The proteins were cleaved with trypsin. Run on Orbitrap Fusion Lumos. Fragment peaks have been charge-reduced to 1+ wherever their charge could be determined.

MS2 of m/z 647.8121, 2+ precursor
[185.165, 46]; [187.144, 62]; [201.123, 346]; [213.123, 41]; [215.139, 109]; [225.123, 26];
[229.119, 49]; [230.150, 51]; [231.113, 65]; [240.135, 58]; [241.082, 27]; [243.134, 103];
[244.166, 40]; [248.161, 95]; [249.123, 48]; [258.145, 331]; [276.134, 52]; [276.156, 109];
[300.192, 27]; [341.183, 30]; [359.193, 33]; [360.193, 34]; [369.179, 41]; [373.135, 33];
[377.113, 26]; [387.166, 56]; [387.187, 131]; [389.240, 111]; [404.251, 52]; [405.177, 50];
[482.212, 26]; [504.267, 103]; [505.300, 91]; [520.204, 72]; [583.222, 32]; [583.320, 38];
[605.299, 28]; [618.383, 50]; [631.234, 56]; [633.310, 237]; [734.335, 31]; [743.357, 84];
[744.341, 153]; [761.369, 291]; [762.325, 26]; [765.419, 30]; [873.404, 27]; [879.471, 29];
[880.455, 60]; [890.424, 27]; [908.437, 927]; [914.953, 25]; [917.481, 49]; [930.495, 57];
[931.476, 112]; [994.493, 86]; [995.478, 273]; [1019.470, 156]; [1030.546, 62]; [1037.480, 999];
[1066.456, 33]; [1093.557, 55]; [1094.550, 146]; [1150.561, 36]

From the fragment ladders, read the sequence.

The neutral mass calculated from the precursor m/z 647.8121 and charge 2+ is 1293.610 Da.

y series from the C-terminal end, starting value H2O + H+ (19.018):
y2 276.156: +257.138 = a gap consistent with E + K, or R + T
y3 389.240: +113.084 = L/I
y4 504.267: +115.027 = D
y5 633.310: +129.043 = E
y6 761.369: +128.059 = Q
y7 908.437: +147.068 = F
y8 1037.480: +129.043 = E
y9 1150.561: +113.081 = L/I
Last y ion to MH+: 144.06 = a gap consistent with G + S

b series, N-terminal end first, starting from the mass of a proton (1.007):
b? 258.145: +257.138 = a gap consistent with E + K, or R + T
b? 387.187: +129.042 = E
b? 1019.470: +632.283 = an open gap
From: last b ion; to: whole peptide (MH+ - H2O); difference: 257.14 = a gap consistent with A + W, or E + K, or R + T

The steps fix <144.06>LEFQEDL<257.138>, where a mass stands for residues that they leave open. Mass does not tell L from I, so L stands for either.

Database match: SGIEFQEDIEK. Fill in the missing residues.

SG weighs 144.053, for the gap of 144.06.
EK weighs 257.138, for the gap of 257.138.
Its calculated mass is 1293.609 Da, and the precursor gives 1293.610.

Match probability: 99%
Interpreted peaks: 201.123 internal DI-CO, 215.139 internal IE-CO, 225.123 internal IE-H2O, 229.119 internal DI, 230.150 a3, 240.135 b3-H2O, 243.134 internal IE, 258.145 b3, 276.134 internal FQ, 276.156 y2, 359.193 a4, 369.179 b4-H2O, 373.135 internal QED, 387.166 internal EFQ-H2O, 387.187 b4, 389.240 y3, 405.177 internal EFQ, 504.267 y4, 520.204 internal FQED, 633.310 y5, 743.357 y6-H2O, 744.341 y6-NH3, 761.369 y6, 890.424 y7-H2O, 908.437 y7, 1019.470 b9, 1037.480 y8, 1150.561 y9